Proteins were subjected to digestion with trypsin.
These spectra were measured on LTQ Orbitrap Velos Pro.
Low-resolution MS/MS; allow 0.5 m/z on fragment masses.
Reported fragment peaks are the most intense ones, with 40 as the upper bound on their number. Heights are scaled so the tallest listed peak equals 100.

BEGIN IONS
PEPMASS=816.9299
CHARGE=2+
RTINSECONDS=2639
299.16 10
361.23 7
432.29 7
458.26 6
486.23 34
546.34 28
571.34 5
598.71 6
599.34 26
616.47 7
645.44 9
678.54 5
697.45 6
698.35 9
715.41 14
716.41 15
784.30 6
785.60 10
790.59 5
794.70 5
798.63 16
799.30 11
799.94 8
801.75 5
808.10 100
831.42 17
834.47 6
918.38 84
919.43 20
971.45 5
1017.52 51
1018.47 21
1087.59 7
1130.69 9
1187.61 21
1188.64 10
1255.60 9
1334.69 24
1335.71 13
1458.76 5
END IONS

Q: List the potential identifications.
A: QGIFGLVSDAVNAWR
Probability: 0.99

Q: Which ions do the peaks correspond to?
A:
299.16: b3
361.23: y2
432.29: y3
486.23: b5-NH3
546.34: y4
599.34: b6-NH3
616.47: b6
645.44: y5
697.45: b7-H2O
698.35: y6-H2O or b7-NH3
715.41: b7
716.41: y6
784.30: b8-H2O
808.10: precursor-H2O++
831.42: y7
918.38: y8
919.43: y8 iso1
971.45: b10-NH3
1017.52: y9
1018.47: y9 iso1
1087.59: b11
1130.69: y10
1187.61: y11
1188.64: y11 iso1
1255.60: b13-NH3
1334.69: y12
1335.71: y12 iso1
1458.76: b14

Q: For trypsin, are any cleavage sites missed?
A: Missed sites: 0.

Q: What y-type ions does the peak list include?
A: y2, y3, y4, y5, y6, y7, y8, y9, y10, y11 and y12.

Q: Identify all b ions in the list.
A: b3, b6, b7, b11 and b14.